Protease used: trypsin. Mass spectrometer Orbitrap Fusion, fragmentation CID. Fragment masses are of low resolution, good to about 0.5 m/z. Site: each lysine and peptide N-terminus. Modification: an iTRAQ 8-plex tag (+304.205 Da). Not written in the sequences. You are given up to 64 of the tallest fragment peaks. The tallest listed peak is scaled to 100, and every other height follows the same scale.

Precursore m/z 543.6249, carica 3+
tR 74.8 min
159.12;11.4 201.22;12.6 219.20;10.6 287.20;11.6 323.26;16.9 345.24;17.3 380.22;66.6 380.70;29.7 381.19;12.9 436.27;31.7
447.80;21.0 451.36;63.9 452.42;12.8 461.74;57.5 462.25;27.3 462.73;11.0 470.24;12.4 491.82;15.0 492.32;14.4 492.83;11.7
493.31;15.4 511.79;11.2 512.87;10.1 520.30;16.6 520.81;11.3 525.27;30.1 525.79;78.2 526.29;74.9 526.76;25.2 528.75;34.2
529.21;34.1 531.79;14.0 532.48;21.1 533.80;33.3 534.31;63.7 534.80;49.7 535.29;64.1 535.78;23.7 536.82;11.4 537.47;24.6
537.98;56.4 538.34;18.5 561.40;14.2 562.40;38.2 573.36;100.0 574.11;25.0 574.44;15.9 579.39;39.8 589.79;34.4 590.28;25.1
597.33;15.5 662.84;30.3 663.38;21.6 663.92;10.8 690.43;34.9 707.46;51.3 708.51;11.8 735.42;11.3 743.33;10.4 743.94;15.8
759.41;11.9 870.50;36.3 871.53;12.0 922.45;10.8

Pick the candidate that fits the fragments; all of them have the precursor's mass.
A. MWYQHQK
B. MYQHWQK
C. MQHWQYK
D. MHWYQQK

Answer D: MHWYQQK.

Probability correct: 90%
Labelled peaks: 159.12 is immonium W, 287.20 is b2++, 380.22 is b3++, 436.27 is b1, 451.36 is y1, 452.42 is y1 M+1, 461.74 is b4++, 525.79 is b5++, 528.75 is y5++, 537.98 is parent-H2O+++, 561.40 is y2-H2O, 573.36 is b2, 579.39 is y2, 589.79 is b6++, 597.33 is y6++, 707.46 is y3, 708.51 is y3 M+1, 759.41 is b3, 870.50 is y4, 871.53 is y4 M+1, 922.45 is b4